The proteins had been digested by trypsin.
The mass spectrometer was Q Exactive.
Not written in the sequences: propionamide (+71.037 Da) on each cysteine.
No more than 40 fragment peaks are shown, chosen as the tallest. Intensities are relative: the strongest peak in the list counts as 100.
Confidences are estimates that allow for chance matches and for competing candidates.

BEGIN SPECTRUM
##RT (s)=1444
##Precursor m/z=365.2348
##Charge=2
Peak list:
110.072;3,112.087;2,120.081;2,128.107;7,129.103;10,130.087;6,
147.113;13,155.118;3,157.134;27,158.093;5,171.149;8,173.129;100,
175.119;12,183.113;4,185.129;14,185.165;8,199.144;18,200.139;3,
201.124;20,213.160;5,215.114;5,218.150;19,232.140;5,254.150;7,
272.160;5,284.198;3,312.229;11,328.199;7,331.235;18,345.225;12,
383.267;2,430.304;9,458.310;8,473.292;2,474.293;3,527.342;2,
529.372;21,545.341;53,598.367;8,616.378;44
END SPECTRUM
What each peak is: y1 = 175.119, y2 = 232.140, y3 = 345.225, y4 = 458.310, y5 = 545.341, y6 = 616.378, b2 = 185.129, b3 = 272.160, y1-NH3 = 158.093, y2-NH3 = 215.114, y3-NH3 = 328.199, y6-H2O = 598.367, b3-H2O = 254.150, a2 = 157.134, int SL-CO = 173.129, int SL-H2O = 183.113, int SL = 201.124, int LLG = 284.198, imm. R-NH3 = 112.087
Proposed peptide: IASLLGR
How sure: toss-up, 60%
Other candidates: IASLIGR - long shot, 30%; IASIIGR - long shot, 5%
These differ only by I and L, which have the same mass.
Observed mass: 728.455 Da